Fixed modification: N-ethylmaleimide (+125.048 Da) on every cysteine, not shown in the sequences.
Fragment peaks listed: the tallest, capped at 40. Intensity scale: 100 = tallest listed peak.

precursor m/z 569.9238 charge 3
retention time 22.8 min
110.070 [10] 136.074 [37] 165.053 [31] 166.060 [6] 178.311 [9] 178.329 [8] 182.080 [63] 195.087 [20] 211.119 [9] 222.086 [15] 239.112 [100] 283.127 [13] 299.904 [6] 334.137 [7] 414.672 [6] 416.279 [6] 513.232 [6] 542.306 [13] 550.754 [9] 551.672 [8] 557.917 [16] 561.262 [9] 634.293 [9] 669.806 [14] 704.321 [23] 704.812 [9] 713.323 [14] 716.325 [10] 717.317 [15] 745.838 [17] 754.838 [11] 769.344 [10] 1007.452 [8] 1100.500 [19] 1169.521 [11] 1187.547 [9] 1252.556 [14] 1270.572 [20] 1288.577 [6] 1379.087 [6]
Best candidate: THPSGTTSTHPYASTY (0.90)
Calculated monoisotopic mass: 1706.7536 Da
Intensity explained: 51%
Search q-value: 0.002
Observed mass: 1706.750 Da
Specificity: one end was not made by the enzyme
Fragment ions:
| m/z | ion |
|---|---|
| 110.070 | imm. H |
| 136.074 | imm. Y |
| 182.080 | y1 |
| 211.119 | a2 |
| 239.112 | b2 |
| 283.127 | y2 |
| 634.293 | b12++ |
| 669.806 | b13++ |
| 704.321 | b14-H2O++ |
| 713.323 | b14++ |
| 754.838 | b15-H2O++ |
| 769.344 | b8 |
| 1007.452 | b10 |

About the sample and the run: Species listed for the study: Yarrowia lipolytica and Rhodotorula toruloides. Recorded for this sample: strain: IFO0880; material: cells; method: label-free data-dependent acquisition, Orbitrap Fusion Lumos. The digest was prepared with trypsin. Fragmentation type: HCD.